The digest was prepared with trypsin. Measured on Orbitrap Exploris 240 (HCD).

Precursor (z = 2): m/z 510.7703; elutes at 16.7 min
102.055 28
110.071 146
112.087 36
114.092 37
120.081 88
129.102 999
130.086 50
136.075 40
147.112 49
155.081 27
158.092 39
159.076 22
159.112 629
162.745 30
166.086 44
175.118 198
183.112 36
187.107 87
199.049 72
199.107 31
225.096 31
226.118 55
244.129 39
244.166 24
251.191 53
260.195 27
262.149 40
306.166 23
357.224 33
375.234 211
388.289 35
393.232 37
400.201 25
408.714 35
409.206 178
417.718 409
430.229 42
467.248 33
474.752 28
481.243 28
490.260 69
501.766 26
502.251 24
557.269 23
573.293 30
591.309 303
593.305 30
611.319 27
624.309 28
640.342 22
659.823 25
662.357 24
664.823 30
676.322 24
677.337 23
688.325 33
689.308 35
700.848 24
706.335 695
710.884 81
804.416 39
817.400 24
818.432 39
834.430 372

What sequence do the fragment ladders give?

The precursor at m/z 510.7703 with charge 2+ has a neutral mass of 1019.526 Da.

y ions: C-terminus first, starting mass water plus a proton (19.018):
y1 175.118: +156.100 = R
y2 262.149: +87.031 = S
y3 375.234: +113.085 = L/I
y4 490.260: +115.026 = D
y5 591.309: +101.049 = T
y6 706.335: +115.026 = D
y7 834.430: +128.095 = K
Difference between MH+ and the last y ion: 186.10 = a gap consistent with S + V

Here is the b series, read from the N-terminus and starting from a proton (1.007):
b2 187.107: +186.100 = a gap consistent with S + V
b4 430.229: +243.122 = a gap consistent with D + K, or R + S

Result: [186.100 Da]KDTDLSR, incomplete where a mass is shown. L = Leu or Ile.

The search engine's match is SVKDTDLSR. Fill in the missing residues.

SV weighs 186.100, for the gap of 186.100.
Its calculated mass is 1019.525 Da, and the precursor gives 1019.526.

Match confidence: 0.99
Fragment annotation: 706.335: y6 | 159.112: a2 | 417.718: y7++ | 834.430: y7 | 591.309: y5 | 375.234: y3 | 175.118: y1 | 409.206: y7-NH3++ | 187.107: b2 | 490.260: y4 | 430.229: b4 | 262.149: y2 | 158.092: y1-NH3 | 244.129: int KD | 112.087: imm(R-NH3) | 408.714: y7-H2O++ | 689.308: y6-NH3 | 467.248: y8++ | 357.224: y3-H2O | 688.325: y6-H2O | 573.293: y5-H2O | 501.766: prec-H2O++ | 502.251: prec-NH3++ | 817.400: y7-NH3